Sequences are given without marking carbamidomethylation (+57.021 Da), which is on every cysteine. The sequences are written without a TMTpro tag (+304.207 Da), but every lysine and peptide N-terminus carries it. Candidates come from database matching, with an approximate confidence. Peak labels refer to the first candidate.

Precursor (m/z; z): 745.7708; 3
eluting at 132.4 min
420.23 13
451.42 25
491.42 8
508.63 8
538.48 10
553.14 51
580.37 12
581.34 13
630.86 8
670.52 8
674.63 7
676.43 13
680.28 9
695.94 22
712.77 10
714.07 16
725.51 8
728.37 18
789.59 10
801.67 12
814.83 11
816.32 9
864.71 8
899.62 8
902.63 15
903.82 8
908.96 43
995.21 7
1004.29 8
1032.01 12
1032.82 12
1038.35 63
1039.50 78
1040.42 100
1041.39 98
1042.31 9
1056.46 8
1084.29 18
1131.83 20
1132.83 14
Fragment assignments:
  553.14 y7^2+
  908.96 y14^2+
  451.42 y1
  1131.83 b8
  902.63 b6
  1132.83 b8 M+1
  420.23 b1
  676.43 b4
  580.37 y2
  789.59 b5
  491.42 b2
  903.82 b6 M+1
  899.62 y14-H2O^2+
First choice: DAANLLNDALAIREK
How sure: 0.99
Modifications: only the fixed ones | Explained intensity: 29%

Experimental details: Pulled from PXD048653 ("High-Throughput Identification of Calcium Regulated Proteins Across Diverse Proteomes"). The specimen is from Homo sapiens. Proteome integral solubility alteration (PISA) thermal stability assays were used to find proteins whose thermostability changes with calcium, across human cell lysate, yeast lysate and mouse mitochondria. In these runs, HEK293T lysates treated with EGTA, calcium, magnesium or calcium plus magnesium were heated over a 42-62 °C gradient, and the soluble fractions were TMTpro-multiplexed and fractionated. The peptides come from proteins digested with trypsin. The spectra come from Orbitrap Eclipse, and fragmentation was by CID. Expect fragment mass errors of up to 0.5 m/z.